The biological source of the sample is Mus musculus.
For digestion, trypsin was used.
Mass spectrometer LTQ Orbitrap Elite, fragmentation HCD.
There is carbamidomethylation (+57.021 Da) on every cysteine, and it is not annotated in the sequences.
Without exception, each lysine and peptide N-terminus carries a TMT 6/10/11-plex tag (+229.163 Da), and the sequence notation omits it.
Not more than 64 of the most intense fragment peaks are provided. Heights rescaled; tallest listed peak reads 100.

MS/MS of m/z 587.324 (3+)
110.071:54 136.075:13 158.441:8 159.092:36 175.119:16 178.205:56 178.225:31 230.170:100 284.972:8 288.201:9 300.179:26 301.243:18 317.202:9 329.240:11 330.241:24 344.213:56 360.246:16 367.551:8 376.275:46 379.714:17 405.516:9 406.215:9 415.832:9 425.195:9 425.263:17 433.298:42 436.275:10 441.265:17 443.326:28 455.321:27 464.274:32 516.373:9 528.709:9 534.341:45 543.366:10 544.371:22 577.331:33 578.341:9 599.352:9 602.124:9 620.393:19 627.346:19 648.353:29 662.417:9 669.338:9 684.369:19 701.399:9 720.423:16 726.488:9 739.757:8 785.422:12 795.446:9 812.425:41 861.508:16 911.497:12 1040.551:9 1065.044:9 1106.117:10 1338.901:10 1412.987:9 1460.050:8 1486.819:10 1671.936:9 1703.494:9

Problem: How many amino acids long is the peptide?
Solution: It has 11 residues.

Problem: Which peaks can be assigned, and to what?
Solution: 376.275 y1, 433.298 y2, 534.341 y3, 720.423 y4, 344.213 b1, 441.265 b2, 627.346 b3, 684.369 b4, 812.425 b5, 911.497 b6, 1040.551 b7, 599.352 a3, 159.092 immonium W, 230.170 tag ion

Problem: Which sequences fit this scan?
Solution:
- NPWGQVEWTGK | 99%

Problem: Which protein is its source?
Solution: Calpain-2 catalytic subunit (Capn2, O08529), residues 286 to 296 (other genes whose proteins hold it: 1).

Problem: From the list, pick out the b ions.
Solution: b1, b2, b3, b4, b5, b6 and b7.